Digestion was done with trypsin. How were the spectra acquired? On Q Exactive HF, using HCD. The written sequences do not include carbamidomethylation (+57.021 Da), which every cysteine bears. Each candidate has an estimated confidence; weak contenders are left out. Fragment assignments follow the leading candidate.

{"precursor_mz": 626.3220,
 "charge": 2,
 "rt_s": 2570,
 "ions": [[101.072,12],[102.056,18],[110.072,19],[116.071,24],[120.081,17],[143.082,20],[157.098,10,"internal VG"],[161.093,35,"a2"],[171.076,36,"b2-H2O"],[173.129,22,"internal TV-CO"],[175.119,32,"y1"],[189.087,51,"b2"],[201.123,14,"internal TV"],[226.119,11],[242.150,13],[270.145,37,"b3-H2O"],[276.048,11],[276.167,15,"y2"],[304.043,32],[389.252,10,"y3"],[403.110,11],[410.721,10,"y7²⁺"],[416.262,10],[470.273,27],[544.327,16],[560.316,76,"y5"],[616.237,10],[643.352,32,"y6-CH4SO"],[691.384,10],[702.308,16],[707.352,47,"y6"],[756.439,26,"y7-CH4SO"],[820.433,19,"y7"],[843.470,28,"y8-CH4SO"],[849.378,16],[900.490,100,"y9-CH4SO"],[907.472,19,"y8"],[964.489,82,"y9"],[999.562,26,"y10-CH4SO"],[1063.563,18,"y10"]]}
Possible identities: {"STVGSLM(ox)GNLTR": "99%"}
Modifications: oxidation on M7
Molecular formula: C50H90N16O19S
Calculated monoisotopic mass: 1250.6289 Da
Precursor mass error: +0.4 ppm
Share of listed intensity explained: 72%
Neutral mass: 1250.629 Da
Peptide ends: one end was not made by the enzyme
Order not fixed by the main ion series: S1-T2, G8-N9